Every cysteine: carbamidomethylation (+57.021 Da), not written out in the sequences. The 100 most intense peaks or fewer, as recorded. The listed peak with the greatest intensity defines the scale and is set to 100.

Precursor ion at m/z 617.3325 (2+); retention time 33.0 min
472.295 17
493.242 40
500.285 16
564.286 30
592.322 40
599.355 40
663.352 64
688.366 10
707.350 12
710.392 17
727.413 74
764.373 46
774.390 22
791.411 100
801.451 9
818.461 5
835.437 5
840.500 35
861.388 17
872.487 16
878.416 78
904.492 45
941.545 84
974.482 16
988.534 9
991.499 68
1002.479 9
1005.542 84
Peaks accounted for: [(564.286, "y4"), (663.352, "y5"), (791.411, "y6"), (904.492, "y7"), (1005.542, "y8"), (500.285, "y4-CH4SO"), (599.355, "y5-CH4SO"), (727.413, "y6-CH4SO"), (774.390, "y6-NH3"), (840.500, "y7-CH4SO"), (941.545, "y8-CH4SO")]
Best candidate: EVTLQVM[Oxidation]LER (near certain, 99%)
Bond coverage: 5 of 9

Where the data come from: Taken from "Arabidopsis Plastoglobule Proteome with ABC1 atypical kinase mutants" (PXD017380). The analysed material came from Arabidopsis thaliana. The enzyme used for digestion was trypsin. The mass spectrometer used for acquisition was Q Exactive.